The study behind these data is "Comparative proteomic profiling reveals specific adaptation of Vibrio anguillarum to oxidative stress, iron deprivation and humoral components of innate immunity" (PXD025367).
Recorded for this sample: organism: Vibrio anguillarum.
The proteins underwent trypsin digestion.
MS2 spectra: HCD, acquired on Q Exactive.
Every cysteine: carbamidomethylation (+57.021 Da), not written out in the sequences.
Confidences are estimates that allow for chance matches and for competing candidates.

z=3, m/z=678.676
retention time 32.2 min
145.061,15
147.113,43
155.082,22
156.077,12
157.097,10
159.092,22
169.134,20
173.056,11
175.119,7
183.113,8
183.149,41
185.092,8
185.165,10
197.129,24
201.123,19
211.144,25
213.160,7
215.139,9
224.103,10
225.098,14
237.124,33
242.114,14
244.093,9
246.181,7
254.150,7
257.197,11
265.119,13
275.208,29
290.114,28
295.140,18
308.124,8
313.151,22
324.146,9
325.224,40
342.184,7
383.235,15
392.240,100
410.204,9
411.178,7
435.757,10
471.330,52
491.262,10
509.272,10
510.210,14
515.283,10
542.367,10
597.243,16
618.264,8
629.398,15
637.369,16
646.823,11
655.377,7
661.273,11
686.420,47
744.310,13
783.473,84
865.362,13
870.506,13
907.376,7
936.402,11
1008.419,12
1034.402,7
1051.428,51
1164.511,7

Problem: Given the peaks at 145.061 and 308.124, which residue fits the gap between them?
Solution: Subtraction gives 163.063, which matches the residue mass of tyrosine (Y) (163.063).

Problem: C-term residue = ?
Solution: That is lysine (K).

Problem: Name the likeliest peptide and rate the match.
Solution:
1) [+43.0058]-TYFSHWADLSPGSAPVKK, probability 0.90

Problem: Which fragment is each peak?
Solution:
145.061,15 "b1"
147.113,43 "y1"
155.082,22 "int PG"
156.077,12 "unknown"
157.097,10 "int SP-CO"
159.092,22 "immonium W"
169.134,20 "int PV-CO"
173.056,11 "unknown"
175.119,7 "unknown"
183.113,8 "int LS-H2O"
183.149,41 "unknown"
185.092,8 "int SP"
185.165,10 "unknown"
197.129,24 "int PV"
201.123,19 "int LS"
211.144,25 "unknown"
213.160,7 "unknown"
215.139,9 "unknown"
224.103,10 "int SPG-H2O"
225.098,14 "int SH"
237.124,33 "unknown"
242.114,14 "int SPG"
244.093,9 "unknown"
246.181,7 "unknown"
254.150,7 "unknown"
257.197,11 "y2-H2O"
265.119,13 "unknown"
275.208,29 "y2"
290.114,28 "b2-H2O"
295.140,18 "unknown"
308.124,8 "b2"
313.151,22 "int PGSA"
324.146,9 "int HW"
325.224,40 "int PVK"
342.184,7 "unknown"
383.235,15 "y8-H2O^2+"
392.240,100 "y8^2+"
410.204,9 "int PGSAP"
411.178,7 "int SHW"
435.757,10 "y9^2+"
471.330,52 "y4"
491.262,10 "unknown"
509.272,10 "int PGSAPV"
510.210,14 "int HWAD"
515.283,10 "unknown"
542.367,10 "y5"
597.243,16 "unknown"
618.264,8 "unknown"
629.398,15 "y6"
637.369,16 "unknown"
646.823,11 "unknown"
655.377,7 "unknown"
661.273,11 "b5-H2O"
686.420,47 "y7"
744.310,13 "unknown"
783.473,84 "y8"
865.362,13 "b6"
870.506,13 "y9"
907.376,7 "unknown"
936.402,11 "b7"
1008.419,12 "unknown"
1034.402,7 "unknown"
1051.428,51 "b8"
1164.511,7 "b9"

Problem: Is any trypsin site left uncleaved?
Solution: Cleavage was missed after K17, for a total of 1.